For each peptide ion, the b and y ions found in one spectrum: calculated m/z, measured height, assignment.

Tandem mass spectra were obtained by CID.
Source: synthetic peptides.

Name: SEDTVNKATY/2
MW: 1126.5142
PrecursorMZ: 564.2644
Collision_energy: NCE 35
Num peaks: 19
182.081 31 y_1
217.082 15 b_2
283.129 35 y_2
332.109 8 b_3
354.166 3 y_3
423.204 2 b_8²⁺
433.157 11 b_4
456.227 8 y_8²⁺
473.727 38 b_9²⁺
482.261 6 y_4
532.225 14 b_5
596.304 35 y_5
646.268 3 b_6
695.372 14 y_6
774.363 11 b_7
796.420 11 y_7
845.400 51 b_8
911.447 28 y_8
946.448 100 b_9

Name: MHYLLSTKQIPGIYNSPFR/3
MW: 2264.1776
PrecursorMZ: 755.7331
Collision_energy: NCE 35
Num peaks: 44
269.107 9 b_2
310.661 1 y_5²⁺
373.189 2 b_6²⁺
392.193 2 y_6²⁺
419.240 5 y_3
423.713 3 b_7²⁺
432.170 9 b_3
448.735 3 y_7²⁺
477.246 3 y_8²⁺
487.760 2 b_8²⁺
506.272 8 y_4
525.772 100 y_9²⁺
545.254 9 b_4
551.789 27 b_9²⁺
582.314 8 y_10²⁺
608.331 71 b_10²⁺
620.315 13 y_5
646.343 6 y_11²⁺
656.858 11 b_11²⁺
658.338 22 b_5
685.368 13 b_12²⁺
710.391 13 y_12²⁺
741.911 36 b_13²⁺
745.370 17 b_6
783.378 26 y_6
804.431 27 y_14²⁺
823.442 10 b_14²⁺
846.418 7 b_7
860.973 21 y_15²⁺
880.464 11 b_15²⁺
896.462 5 y_7
917.515 25 y_16²⁺
923.980 5 b_16²⁺
953.484 18 y_8
972.506 5 b_17²⁺
974.513 12 b_8
999.046 73 y_17²⁺
1046.040 4 b_18²⁺
1050.537 96 y_9
1067.576 7 y_18²⁺
1102.571 11 b_9
1163.621 5 y_10
1215.655 39 b_10
1291.679 3 y_11

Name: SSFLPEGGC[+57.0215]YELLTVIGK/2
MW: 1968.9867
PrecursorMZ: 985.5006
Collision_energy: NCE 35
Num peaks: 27
317.218 3 y_3
322.140 5 b_3
416.287 3 y_4
435.224 6 b_4
517.334 5 y_5
630.419 3 y_6
661.319 2 b_6
718.341 1 b_7
743.503 2 y_7
768.392 100 y_14²⁺
824.934 18 y_15²⁺
872.545 3 y_8
898.469 4 y_16²⁺
935.393 2 b_9
941.985 1 y_17²⁺
1035.609 2 y_9
1195.639 3 y_10
1227.499 2 b_11
1252.661 6 y_11
1309.682 8 y_12
1340.583 2 b_12
1438.725 3 y_13
1453.667 5 b_13
1535.777 70 y_14
1554.714 3 b_14
1653.783 4 b_15
1766.867 6 b_16

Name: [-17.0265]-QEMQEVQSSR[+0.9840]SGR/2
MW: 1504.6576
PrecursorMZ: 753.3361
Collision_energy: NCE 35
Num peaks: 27
232.140 5 y_2
241.082 1 b_2
319.172 22 y_3
325.664 1 y_6²⁺
372.122 6 b_3
476.258 16 y_4
500.181 16 b_4
503.749 3 y_9²⁺
563.290 19 y_5
567.779 9 y_10²⁺
594.253 2 b_10²⁺
629.224 61 b_5
633.299 29 y_11²⁺
637.770 1 b_11²⁺
650.322 67 y_6
666.280 2 b_12²⁺
697.820 3 y_12²⁺
728.292 100 b_6
778.380 83 y_7
856.351 13 b_7
877.449 36 y_8
943.383 22 b_8
1006.491 19 y_9
1030.415 4 b_9
1187.500 6 b_10
1274.532 11 b_11
1331.553 2 b_12

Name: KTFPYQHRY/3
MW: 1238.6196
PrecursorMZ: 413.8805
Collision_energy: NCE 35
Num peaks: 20
182.081 7 y_1
230.150 2 b_2
238.124 8 y_3²⁺
302.154 5 y_4²⁺
319.171 4 b_5²⁺
338.182 15 y_2
377.218 3 b_3
383.685 7 y_5²⁺
432.212 100 y_6²⁺
451.730 3 b_7²⁺
474.271 13 b_4
475.241 64 y_3
505.746 49 y_7²⁺
529.780 8 b_8²⁺
556.270 100 y_8²⁺
603.300 21 y_4
637.334 11 b_5
765.393 2 b_6
766.363 4 y_5
863.416 13 y_6

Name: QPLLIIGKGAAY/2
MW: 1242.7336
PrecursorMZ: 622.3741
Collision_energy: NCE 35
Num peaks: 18
182.081 4 y_1
253.118 4 y_2
340.192 1 y_7²⁺
452.287 2 b_4
453.276 1 y_9²⁺
496.319 2 b_10²⁺
509.272 3 y_5
509.818 3 y_10²⁺
531.837 100 b_11²⁺
565.371 5 b_5
566.293 38 y_6
678.455 4 b_6
679.377 49 y_7
792.461 20 y_8
905.545 2 y_9
991.630 2 b_10
1018.630 2 y_10
1062.667 3 b_11

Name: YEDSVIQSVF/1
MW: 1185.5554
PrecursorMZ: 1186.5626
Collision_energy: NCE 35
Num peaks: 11
408.140 12 b_3
480.245 6 y_4
495.172 2 b_4
593.329 13 y_5
594.241 15 b_5
707.325 15 b_6
779.430 1 y_7
835.383 32 b_7
894.457 3 y_8
922.415 22 b_8
1021.484 100 b_9

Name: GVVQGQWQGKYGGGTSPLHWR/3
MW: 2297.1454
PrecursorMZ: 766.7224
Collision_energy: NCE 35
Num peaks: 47
256.166 2 b_3
354.701 4 y_5²⁺
361.198 7 y_2
384.224 2 b_4
398.217 5 y_6²⁺
441.246 1 b_5
448.741 2 y_7²⁺
477.251 2 y_8²⁺
498.257 9 y_3
505.762 16 y_9²⁺
534.273 3 y_10²⁺
534.783 5 b_10²⁺
569.304 4 b_6
611.341 6 y_4
615.804 8 y_11²⁺
616.315 7 b_11²⁺
644.825 5 b_12²⁺
673.336 5 b_13²⁺
679.852 7 y_12²⁺
701.847 8 b_14²⁺
708.394 72 y_5
752.371 7 b_15²⁺
755.383 17 b_7
772.392 3 y_14²⁺
795.426 15 y_6
844.413 1 b_17²⁺
865.432 36 y_15²⁺
883.442 9 b_8
896.474 5 y_7
900.955 1 b_18²⁺
929.461 12 y_16²⁺
940.464 7 b_9
953.495 6 y_8
957.972 100 y_17²⁺
969.484 12 b_19²⁺
1010.517 10 y_9
1022.001 38 y_18²⁺
1062.524 8 b_20²⁺
1067.538 15 y_10
1068.558 11 b_10
1071.535 21 y_19²⁺
1121.069 2 y_20²⁺
1230.601 7 y_11
1231.622 7 b_11
1288.643 2 b_12
1345.665 1 b_13
1358.696 1 y_12

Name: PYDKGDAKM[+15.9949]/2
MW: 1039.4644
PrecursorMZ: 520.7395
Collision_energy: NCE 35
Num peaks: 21
166.053 36 y_1
240.610 2 y_4²⁺
261.123 20 b_2
294.148 10 y_2
333.168 2 y_6²⁺
365.185 80 y_3
374.169 4 b_7²⁺
376.150 44 b_3
390.681 6 y_7²⁺
438.217 82 b_8²⁺
472.213 26 y_8²⁺
480.212 18 y_4
504.245 32 b_4
537.234 36 y_5
561.267 4 b_5
665.329 36 y_6
676.294 100 b_6
747.331 28 b_7
780.356 70 y_7
875.426 76 b_8
943.419 14 y_8